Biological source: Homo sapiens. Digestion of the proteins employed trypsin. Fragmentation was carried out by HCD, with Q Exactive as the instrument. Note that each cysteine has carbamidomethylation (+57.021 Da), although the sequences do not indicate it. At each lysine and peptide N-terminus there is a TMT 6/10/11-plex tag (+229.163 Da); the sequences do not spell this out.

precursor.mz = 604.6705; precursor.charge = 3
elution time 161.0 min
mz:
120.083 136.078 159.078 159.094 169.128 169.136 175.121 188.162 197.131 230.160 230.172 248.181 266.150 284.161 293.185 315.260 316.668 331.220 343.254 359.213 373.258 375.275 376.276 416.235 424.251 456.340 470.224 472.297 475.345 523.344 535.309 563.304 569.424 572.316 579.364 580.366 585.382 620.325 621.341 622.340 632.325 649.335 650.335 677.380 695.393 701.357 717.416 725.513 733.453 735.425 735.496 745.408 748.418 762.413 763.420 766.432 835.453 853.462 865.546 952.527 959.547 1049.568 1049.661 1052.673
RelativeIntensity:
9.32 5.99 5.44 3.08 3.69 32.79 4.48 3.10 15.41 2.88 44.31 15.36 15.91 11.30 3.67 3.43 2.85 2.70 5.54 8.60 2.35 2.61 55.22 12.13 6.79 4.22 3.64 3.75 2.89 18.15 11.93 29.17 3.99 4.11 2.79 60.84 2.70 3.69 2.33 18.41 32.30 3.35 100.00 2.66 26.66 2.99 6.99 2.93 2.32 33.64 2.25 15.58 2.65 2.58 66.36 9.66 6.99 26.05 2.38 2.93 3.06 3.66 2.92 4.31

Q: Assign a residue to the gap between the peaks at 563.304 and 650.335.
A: The difference is 87.031, which corresponds to serine (S), residue mass 87.032.

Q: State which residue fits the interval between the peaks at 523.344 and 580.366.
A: Taking the difference yields 57.022, in agreement with glycine (G), residue mass 57.021.

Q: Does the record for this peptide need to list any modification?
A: No, there is none to report.

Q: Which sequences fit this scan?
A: EGFSIPVSADGFK (prob. 99%)

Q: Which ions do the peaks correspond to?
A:
* 376.276 = y1
* 523.344 = y2
* 580.366 = y3
* 695.393 = y4
* 766.432 = y5
* 853.462 = y6
* 952.527 = y7
* 359.213 = b1
* 416.235 = b2
* 563.304 = b3
* 650.335 = b4
* 763.420 = b5
* 959.547 = b7
* 677.380 = y4-H2O
* 748.418 = y5-H2O
* 835.453 = y6-H2O
* 632.325 = b4-H2O
* 745.408 = b5-H2O
* 331.220 = a1
* 535.309 = a3
* 622.340 = a4
* 735.425 = a5
* 159.078 = SA internal
* 169.136 = PV-CO internal
* 197.131 = PV internal
* 266.150 = PVS-H2O internal
* 284.161 = PVS internal
* 470.224 = PVSAD internal
* 120.083 = imm(F)
* 230.172 = cleaved tag

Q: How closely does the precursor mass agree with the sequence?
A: Using the theoretical m/z of 604.6696, one obtains an error of +1.4 ppm.